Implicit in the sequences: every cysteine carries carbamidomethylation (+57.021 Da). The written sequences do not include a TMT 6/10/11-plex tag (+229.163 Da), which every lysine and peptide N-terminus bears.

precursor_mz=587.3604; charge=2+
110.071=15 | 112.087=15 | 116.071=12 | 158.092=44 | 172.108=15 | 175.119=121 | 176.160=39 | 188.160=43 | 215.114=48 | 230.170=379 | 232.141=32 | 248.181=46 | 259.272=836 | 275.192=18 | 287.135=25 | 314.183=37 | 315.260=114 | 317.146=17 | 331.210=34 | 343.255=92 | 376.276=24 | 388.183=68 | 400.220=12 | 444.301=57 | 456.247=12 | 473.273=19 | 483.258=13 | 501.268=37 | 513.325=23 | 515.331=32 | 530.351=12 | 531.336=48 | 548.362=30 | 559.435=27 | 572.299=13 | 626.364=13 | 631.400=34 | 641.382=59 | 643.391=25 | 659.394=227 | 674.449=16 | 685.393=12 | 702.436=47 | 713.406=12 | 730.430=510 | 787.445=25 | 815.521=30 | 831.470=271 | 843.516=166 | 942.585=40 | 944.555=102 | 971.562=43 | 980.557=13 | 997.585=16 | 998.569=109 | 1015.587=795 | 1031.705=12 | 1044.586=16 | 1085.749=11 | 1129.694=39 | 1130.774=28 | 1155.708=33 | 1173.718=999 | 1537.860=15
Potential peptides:
#1 ITSQAIVGR | very strong, 99%
PTMs: only the fixed ones
Formula: C48[13C]4H93N14[15N]O15
Error: -1.5 ppm
Explained intensity: 59%
From protein: DNA polymerase III subunit tau (dnaX, P09122)
Taxon: Bacillus subtilis
Observed mass: 1172.706 Da
Peak assignments: 175.119 (y1) | 232.141 (y2) | 331.210 (y3) | 515.331 (y5) | 643.391 (y6) | 831.470 (y8) | 343.255 (b1) | 444.301 (b2) | 531.336 (b3) | 659.394 (b4) | 730.430 (b5) | 843.516 (b6) | 942.585 (b7) | 158.092 (y1-NH3) | 215.114 (y2-NH3) | 314.183 (y3-NH3) | 626.364 (y6-NH3) | 513.325 (b3-H2O) | 641.382 (b4-H2O) | 713.406 (b5-NH3) | 315.260 (a1) | 631.400 (a4) | 702.436 (a5) | 815.521 (a6) | 1173.718 (p) | 287.135 (internal SQA) | 317.146 (internal TSQ) | 388.183 (internal TSQA) | 400.220 (internal SQAI) | 112.087 (immonium R-NH3) | 230.170 (tag ion)

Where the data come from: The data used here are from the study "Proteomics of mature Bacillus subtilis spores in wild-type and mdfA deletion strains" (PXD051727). Sample from Bacillus subtilis PY79. The sample: strain: PY79; material: mature spores; extract: high pH reversed-phase peptide fraction; fraction: 6. The digestion used trypsin. What were the spectra measured on? Orbitrap Fusion.